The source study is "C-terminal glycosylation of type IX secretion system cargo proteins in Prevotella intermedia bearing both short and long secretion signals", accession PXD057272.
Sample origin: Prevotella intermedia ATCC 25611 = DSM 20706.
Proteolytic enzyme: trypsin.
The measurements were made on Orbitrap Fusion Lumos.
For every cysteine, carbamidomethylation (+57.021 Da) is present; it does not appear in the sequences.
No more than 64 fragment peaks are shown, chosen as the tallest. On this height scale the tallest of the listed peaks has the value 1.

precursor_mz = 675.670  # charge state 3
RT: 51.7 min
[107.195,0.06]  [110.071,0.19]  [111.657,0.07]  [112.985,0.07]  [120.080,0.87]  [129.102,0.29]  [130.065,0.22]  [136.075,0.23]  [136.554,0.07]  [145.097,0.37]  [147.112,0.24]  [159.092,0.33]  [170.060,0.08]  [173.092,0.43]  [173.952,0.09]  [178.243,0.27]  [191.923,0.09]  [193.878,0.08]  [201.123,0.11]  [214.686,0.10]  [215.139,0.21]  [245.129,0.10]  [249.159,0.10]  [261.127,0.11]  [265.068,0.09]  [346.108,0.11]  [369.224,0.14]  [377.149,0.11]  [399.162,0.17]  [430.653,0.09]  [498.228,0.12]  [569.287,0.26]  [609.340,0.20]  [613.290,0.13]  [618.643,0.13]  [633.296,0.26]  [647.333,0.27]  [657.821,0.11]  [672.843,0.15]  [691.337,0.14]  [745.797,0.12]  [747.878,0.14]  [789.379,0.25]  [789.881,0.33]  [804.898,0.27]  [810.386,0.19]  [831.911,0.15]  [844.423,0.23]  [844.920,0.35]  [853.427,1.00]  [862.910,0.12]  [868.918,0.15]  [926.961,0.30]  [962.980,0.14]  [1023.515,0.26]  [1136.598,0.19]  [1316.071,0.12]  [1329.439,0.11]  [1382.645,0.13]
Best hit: TAFPNLDVVVGNIATGEAAK plus a calcium ion in place of two protons (+37.947 Da), site not determined
Assignment confidence: 0.40
Alternative assignments: anything else [0.60]
Neutral mass: 2023.988 Da
Interpreted peaks:
147.112 → y1 +K
145.097 → y3²⁺ +AA
647.333 → y7
691.337 → y14²⁺
747.878 → y15²⁺ +L
804.898 → y16²⁺ +N
853.427 → y17²⁺ +P
569.287 → y17³⁺
926.961 → y18²⁺ +F
173.092 → b2 +TA
129.102 → y1-H2O
201.123 → y2-NH3
844.423 → y17-H2O²⁺
844.920 → y17-NH3²⁺
120.080 → imm(F)